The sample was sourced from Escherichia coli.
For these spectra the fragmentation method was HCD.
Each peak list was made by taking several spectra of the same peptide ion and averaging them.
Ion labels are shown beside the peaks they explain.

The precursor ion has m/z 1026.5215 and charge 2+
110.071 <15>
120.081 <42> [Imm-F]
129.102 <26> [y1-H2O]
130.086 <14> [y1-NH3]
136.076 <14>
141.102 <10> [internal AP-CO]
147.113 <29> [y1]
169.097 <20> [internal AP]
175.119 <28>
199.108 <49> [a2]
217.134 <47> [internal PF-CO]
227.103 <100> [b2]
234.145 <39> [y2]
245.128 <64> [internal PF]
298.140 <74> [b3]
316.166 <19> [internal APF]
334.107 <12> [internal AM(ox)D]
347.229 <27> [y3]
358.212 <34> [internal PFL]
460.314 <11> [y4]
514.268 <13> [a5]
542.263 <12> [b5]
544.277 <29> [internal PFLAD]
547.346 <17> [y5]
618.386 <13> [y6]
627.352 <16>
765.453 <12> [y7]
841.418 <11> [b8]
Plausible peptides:
  PEAPFLADLAM(ox)DFASILSK (0.99)
Mods: oxidation on M11
Monoisotopic mass: 2051.0285 Da
Bond coverage: 11 of 18
Order not shown by the fragments: P1-E2, P4-F5, L6-D8, L9-D12